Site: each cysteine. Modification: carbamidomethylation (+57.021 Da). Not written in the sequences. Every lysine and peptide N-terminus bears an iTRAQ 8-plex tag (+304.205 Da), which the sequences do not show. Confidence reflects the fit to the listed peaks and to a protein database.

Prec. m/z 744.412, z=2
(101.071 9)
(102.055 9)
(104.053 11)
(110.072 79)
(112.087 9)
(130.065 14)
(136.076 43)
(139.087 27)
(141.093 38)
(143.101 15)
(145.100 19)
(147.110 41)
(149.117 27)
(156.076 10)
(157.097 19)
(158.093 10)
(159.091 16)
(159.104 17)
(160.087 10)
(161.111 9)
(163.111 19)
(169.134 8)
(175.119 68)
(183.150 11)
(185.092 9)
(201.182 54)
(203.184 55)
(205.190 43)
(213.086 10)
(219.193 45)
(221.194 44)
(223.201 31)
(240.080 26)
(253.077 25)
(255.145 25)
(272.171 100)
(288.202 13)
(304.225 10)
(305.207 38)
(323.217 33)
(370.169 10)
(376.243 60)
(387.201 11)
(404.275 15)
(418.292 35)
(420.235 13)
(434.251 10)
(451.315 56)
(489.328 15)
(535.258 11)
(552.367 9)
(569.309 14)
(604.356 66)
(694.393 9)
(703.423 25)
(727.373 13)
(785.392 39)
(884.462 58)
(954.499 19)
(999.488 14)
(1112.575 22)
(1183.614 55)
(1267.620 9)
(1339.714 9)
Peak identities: 175.119 y_1; 272.171 y_2; 785.392 y_6; 884.462 y_7; 999.488 y_8; 1112.575 y_9; 376.243 b_1; 489.328 b_2; 604.356 b_3; 703.423 b_4; 158.093 y_1-17; 255.145 y_2-17; 102.055 imm. E; 112.087 imm. R-17; 159.091 imm. W
Candidates, best first:
1. ALDVPWTEPR	near certain
Modifications: only the fixed ones | Monoisotopic mass: 1486.8087 Da | Bond coverage: 6 of 9 | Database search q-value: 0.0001 | Measured neutral mass: 1486.809 Da | Termini: one end was not made by the enzyme | Order taken from the database: P5-E8

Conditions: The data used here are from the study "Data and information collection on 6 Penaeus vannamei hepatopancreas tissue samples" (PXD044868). The sample comes from Penaeus vannamei. Conditions of this sample: material: hepatopancreas; treatment: white spot syndrome virus infection; time: 12 h post infection. The peptides result from digestion with trypsin. Tandem mass spectra were obtained on Q Exactive HF.